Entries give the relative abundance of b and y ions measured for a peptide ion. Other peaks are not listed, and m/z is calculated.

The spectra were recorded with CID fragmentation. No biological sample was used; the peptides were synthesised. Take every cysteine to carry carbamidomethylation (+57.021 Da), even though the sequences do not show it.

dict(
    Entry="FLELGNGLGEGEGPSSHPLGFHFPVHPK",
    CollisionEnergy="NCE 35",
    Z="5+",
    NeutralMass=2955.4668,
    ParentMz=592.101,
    peaks=[(1275.700, 2, "y11"), (1273.606, 1, "b13"), (1227.601, 1, "y24²⁺"), (1216.584, 1, "b12"), (1142.069, 2, "y22²⁺"), (1087.542, 3, "b11"), (1065.563, 6, "y9"), (1030.520, 18, "b10"), (1028.505, 2, "y19²⁺"), (1008.541, 4, "y8"), (974.974, 2, "b20²⁺"), (963.984, 9, "y18²⁺"), (946.463, 2, "b19²⁺"), (937.461, 1, "b27³⁺"), (937.140, 1, "y27³⁺"), (935.473, 5, "y17²⁺"), (905.110, 1, "b26³⁺"), (901.478, 12, "b9"), (899.445, 1, "y26³⁺"), (861.473, 3, "y7"), (859.424, 5, "b25³⁺"), (856.431, 4, "y25³⁺"), (844.456, 71, "b8"), (842.441, 11, "y15²⁺"), (841.394, 3, "b17²⁺"), (826.401, 22, "b24³⁺"), (761.715, 18, "y22³⁺"), (742.708, 14, "y21³⁺"), (731.372, 132, "b7"), (724.414, 37, "y6"), (706.883, 17, "y12²⁺"), (705.013, 1000, "y20³⁺"), (686.006, 168, "y19³⁺"), (674.351, 56, "b6"), (642.992, 725, "y18³⁺"), (638.353, 33, "y11²⁺"), (623.985, 125, "y17³⁺"), (580.970, 433, "y16³⁺"), (577.346, 97, "y5"), (561.963, 198, "y15³⁺"), (560.308, 28, "b5"), (533.285, 10, "y9²⁺"), (503.286, 78, "b4"), (480.293, 3, "y4"), (431.240, 7, "y7²⁺"), (425.905, 16, "y11³⁺"), (393.554, 2, "y10³⁺"), (390.202, 37, "b3"), (381.224, 5, "y3"), (362.711, 6, "y6²⁺"), (355.859, 5, "y9³⁺"), (336.852, 4, "y8³⁺"), (289.176, 3, "y5²⁺"), (287.829, 5, "y7³⁺"), (261.160, 47, "b2"), (244.166, 12, "y2"), (242.143, 3, "y6³⁺"), (193.120, 1, "y5³⁺"), (191.116, 2, "y3²⁺")]
)

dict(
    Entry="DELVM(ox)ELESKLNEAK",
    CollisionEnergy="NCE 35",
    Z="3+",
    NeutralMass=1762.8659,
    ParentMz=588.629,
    peaks=[(1417.688, 1, "b12"), (1303.645, 3, "b11"), (1190.561, 2, "b10"), (1160.616, 1, "y10"), (1062.466, 2, "b9"), (1031.573, 1, "y9"), (975.434, 7, "b8"), (918.489, 2, "y8"), (846.391, 13, "b7"), (824.927, 4, "y14²⁺"), (809.387, 2, "b14²⁺"), (789.446, 2, "y7"), (773.869, 25, "b13²⁺"), (760.405, 1000, "y13²⁺"), (733.307, 8, "b6"), (709.348, 7, "b12²⁺"), (703.863, 365, "y12²⁺"), (702.414, 1, "y6"), (654.329, 425, "y11²⁺"), (652.326, 3, "b11²⁺"), (604.265, 5, "b5"), (595.784, 2, "b10²⁺"), (580.812, 43, "y10²⁺"), (574.320, 15, "y5"), (516.290, 27, "y9²⁺"), (461.235, 12, "y4"), (459.748, 49, "y8²⁺"), (457.229, 52, "b4"), (395.227, 33, "y7²⁺"), (358.161, 112, "b3"), (351.711, 6, "y6²⁺"), (347.193, 1, "y3"), (245.077, 172, "b2"), (218.150, 18, "y2")]
)

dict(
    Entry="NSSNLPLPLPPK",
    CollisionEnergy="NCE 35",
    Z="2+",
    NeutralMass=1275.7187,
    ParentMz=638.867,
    peaks=[(1162.683, 4, "y11"), (1130.620, 17, "b11"), (1075.651, 125, "y10"), (1033.568, 21, "b10"), (988.619, 127, "y9"), (936.515, 691, "b9"), (874.576, 125, "y8"), (823.431, 6, "b8"), (761.492, 1000, "y7"), (726.378, 109, "b7"), (664.439, 32, "y6"), (613.294, 80, "b6"), (581.845, 81, "y11²⁺"), (551.355, 193, "y5"), (538.329, 54, "y10²⁺"), (516.241, 429, "b5"), (494.813, 16, "y9²⁺"), (454.302, 39, "y4"), (437.792, 15, "y8²⁺"), (403.157, 59, "b4"), (381.250, 11, "y7²⁺"), (341.218, 809, "y3"), (289.114, 23, "b3"), (244.166, 65, "y2"), (202.082, 44, "b2")]
)

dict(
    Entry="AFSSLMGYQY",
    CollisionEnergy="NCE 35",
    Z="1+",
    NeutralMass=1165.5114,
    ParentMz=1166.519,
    peaks=[(1095.482, 13, "y9"), (985.445, 1000, "b9"), (948.413, 164, "y8"), (861.381, 105, "y7"), (857.386, 843, "b8"), (774.349, 136, "y6"), (694.323, 148, "b7"), (661.265, 324, "y5"), (637.301, 238, "b6"), (530.225, 33, "y4"), (506.261, 90, "b5"), (473.203, 39, "y3"), (393.177, 5, "b4")]
)

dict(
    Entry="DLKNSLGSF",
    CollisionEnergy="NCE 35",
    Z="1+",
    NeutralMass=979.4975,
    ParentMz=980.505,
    peaks=[(865.478, 1000, "y8"), (815.426, 664, "b8"), (752.394, 554, "y7"), (728.394, 274, "b7"), (671.372, 771, "b6"), (624.299, 189, "y6"), (558.288, 210, "b5"), (510.256, 31, "y5"), (471.256, 277, "b4"), (423.224, 53, "y4"), (357.213, 49, "b3"), (310.140, 10, "y3")]
)

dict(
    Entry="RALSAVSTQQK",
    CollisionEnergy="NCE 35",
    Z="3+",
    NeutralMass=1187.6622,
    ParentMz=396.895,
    peaks=[(848.447, 1, "y8"), (786.447, 3, "b8"), (761.415, 2, "y7"), (690.378, 31, "y6"), (685.399, 28, "b7"), (598.367, 364, "b6"), (591.310, 1000, "y5"), (521.786, 139, "b10²⁺"), (516.788, 1, "y10²⁺"), (504.278, 254, "y4"), (499.299, 898, "b5"), (481.269, 42, "y9²⁺"), (457.756, 126, "b9²⁺"), (428.262, 43, "b4"), (424.727, 4, "y8²⁺"), (403.230, 75, "y3"), (345.693, 213, "y6²⁺"), (343.203, 289, "b7²⁺"), (341.230, 5, "b3"), (299.687, 600, "b6²⁺"), (296.158, 433, "y5²⁺"), (275.171, 53, "y2"), (252.642, 34, "y4²⁺"), (250.153, 27, "b5²⁺"), (228.146, 11, "b2"), (202.119, 3, "y3²⁺"), (171.118, 4, "b3²⁺"), (147.113, 30, "y1")]
)

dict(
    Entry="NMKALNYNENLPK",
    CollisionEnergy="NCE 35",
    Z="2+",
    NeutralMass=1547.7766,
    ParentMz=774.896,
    peaks=[(1434.741, 1, "y12"), (1402.678, 15, "b12"), (1305.626, 488, "b11"), (1303.700, 124, "y11"), (1192.542, 92, "b10"), (1175.605, 1000, "y10"), (1104.568, 770, "y9"), (1078.499, 90, "b9"), (991.484, 709, "y8"), (949.456, 47, "b8"), (877.441, 361, "y7"), (835.413, 91, "b7"), (717.874, 226, "y12²⁺"), (714.378, 274, "y6"), (701.843, 57, "b12²⁺"), (672.350, 116, "b6"), (652.354, 963, "y11²⁺"), (600.335, 96, "y5"), (596.774, 16, "b10²⁺"), (588.306, 18, "y10²⁺"), (558.307, 249, "b5"), (552.788, 11, "y9²⁺"), (539.753, 42, "b9²⁺"), (496.246, 22, "y8²⁺"), (475.232, 10, "b8²⁺"), (471.293, 176, "y4"), (445.223, 265, "b4"), (439.224, 4, "y7²⁺"), (418.210, 9, "b7²⁺"), (374.186, 68, "b3"), (357.250, 112, "y3"), (246.091, 45, "b2"), (244.166, 224, "y2")]
)

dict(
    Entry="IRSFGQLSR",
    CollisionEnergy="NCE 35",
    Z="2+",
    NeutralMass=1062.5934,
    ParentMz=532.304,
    peaks=[(950.517, 6, "y8"), (889.489, 290, "b8"), (802.457, 325, "b7"), (794.416, 1000, "y7"), (707.383, 205, "y6"), (689.373, 235, "b6"), (561.314, 116, "b5"), (560.315, 189, "y5"), (504.293, 318, "b4"), (503.294, 82, "y4"), (475.762, 181, "y8²⁺"), (445.248, 76, "b8²⁺"), (401.732, 35, "b7²⁺"), (375.235, 103, "y3"), (357.224, 84, "b3"), (354.195, 6, "y6²⁺"), (345.190, 21, "b6²⁺"), (281.161, 4, "b5²⁺"), (270.192, 162, "b2"), (262.151, 70, "y2"), (252.150, 7, "y4²⁺"), (175.119, 140, "y1")]
)

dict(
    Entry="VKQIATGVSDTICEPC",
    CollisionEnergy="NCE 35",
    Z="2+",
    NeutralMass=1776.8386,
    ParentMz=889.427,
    peaks=[(1599.805, 1, "b15"), (1550.682, 35, "y14"), (1502.752, 1000, "b14"), (1422.624, 21, "y13"), (1373.709, 188, "b13"), (1309.540, 142, "y12"), (1238.503, 196, "y11"), (1213.679, 343, "b12"), (1137.455, 123, "y10"), (1100.595, 73, "b11"), (1080.434, 23, "y9"), (999.547, 113, "b10"), (981.365, 291, "y8"), (894.333, 3, "y7"), (839.892, 11, "y15²⁺"), (800.406, 94, "b15²⁺"), (797.488, 413, "b8"), (779.306, 152, "y6"), (751.880, 14, "b14²⁺"), (698.420, 30, "b7"), (687.358, 6, "b13²⁺"), (678.259, 44, "y5"), (641.398, 83, "b6"), (607.343, 3, "b12²⁺"), (565.174, 137, "y4"), (540.350, 102, "b5"), (500.277, 3, "b10²⁺"), (469.313, 79, "b4"), (405.144, 33, "y3"), (399.248, 5, "b8²⁺"), (356.229, 16, "b3"), (276.101, 362, "y2")]
)